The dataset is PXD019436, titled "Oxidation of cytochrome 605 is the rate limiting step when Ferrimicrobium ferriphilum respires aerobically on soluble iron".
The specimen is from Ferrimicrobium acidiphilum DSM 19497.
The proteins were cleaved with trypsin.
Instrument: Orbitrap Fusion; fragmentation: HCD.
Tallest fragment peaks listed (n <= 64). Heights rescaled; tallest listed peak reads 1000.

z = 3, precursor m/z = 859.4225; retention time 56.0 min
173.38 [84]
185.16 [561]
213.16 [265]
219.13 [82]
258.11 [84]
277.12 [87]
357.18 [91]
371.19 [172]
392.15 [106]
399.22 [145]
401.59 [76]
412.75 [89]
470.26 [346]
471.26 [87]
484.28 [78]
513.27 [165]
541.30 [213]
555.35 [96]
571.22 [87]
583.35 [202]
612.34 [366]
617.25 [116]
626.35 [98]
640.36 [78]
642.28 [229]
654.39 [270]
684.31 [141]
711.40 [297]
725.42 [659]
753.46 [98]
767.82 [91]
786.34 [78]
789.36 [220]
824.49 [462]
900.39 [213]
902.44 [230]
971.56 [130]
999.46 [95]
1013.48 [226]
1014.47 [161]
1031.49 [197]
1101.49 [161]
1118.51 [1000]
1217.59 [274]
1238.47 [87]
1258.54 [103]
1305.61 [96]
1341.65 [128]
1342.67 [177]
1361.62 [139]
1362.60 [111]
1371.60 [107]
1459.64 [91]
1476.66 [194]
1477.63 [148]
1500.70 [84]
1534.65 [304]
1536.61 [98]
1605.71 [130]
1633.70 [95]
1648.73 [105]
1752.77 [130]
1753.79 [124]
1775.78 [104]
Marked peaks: 185.16 (a2), 213.16 (b2), 219.13 (y2), 277.12 (FE internal), 371.19 (IADA internal), 392.15 (FED internal), 399.22 (b4), 470.26 (b5), 555.35 (a6), 583.35 (b6), 642.28 (y6), 654.39 (b7), 725.42 (b8), 789.36 (y7), 824.49 (b9), 902.44 (y8), 971.56 (b10), 1013.48 (y9-H2O), 1031.49 (y9), 1101.49 (y10-NH3), 1118.51 (y10), 1217.59 (y11), 1459.64 (y14-NH3), 1476.66 (y14), 1605.71 (y15), 1752.77 (y16)
Matches:
1) VIADAIAAVFEDGSVSELFHGDNLS | 99%
Mods: none; Elemental formula: C114H174N28O40; Calculated mass: 2575.2442 Da; Matched intensity: 58%; From protein: Ribose-phosphate pyrophosphokinase (prs, A0A0D8FVT9); Protein's organism: Ferrimicrobium acidiphilum; Stretches of unproven order: V1-I2, A3-D4, D12-S14, H20-N23, L24-S25